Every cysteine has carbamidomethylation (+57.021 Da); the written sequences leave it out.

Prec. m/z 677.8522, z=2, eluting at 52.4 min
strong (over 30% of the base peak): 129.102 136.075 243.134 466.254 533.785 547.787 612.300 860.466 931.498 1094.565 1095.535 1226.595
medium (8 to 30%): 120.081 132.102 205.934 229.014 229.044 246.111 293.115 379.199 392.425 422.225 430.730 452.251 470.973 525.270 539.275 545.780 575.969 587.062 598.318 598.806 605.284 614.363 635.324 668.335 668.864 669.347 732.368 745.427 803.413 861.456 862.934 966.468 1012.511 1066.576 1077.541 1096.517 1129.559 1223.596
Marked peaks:
imm. Y 136.075
y10 1226.595
y2-H2O 243.134
b10(2+) 612.300
b8 931.498
b7 860.466
b9(2+) 547.787
b8(2+) 466.254
b9 1094.565
y1 132.102
b10 1223.596
int(PSRLYD) 732.368
int(YE) 293.115
b9-NH3 1077.541
precursor-NH3(2+) 669.347
y10-NH3(2+) 605.284
b7(2+) 430.730
y9 1129.559
b9-NH3(2+) 539.275
b6 745.427
b7-NH3(2+) 422.225
Shortlist:
* KPSRLYDAYEL	confident
Calculated monoisotopic mass: 1353.6929 Da | Precursor mass error: -2.2 ppm | Matched intensity: 56% | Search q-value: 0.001 | Observed mass: 1353.690 Da | Order not shown by the fragments: S3-Y6

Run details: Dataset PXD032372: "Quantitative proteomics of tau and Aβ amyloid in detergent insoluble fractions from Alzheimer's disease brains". This one is from Homo sapiens. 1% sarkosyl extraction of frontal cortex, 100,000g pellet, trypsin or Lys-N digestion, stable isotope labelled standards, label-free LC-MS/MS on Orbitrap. The sample: material: frontal cortex; clinical group: Alzheimer's disease. enzyme=Lys-N. Measured on Orbitrap Eclipse (HCD).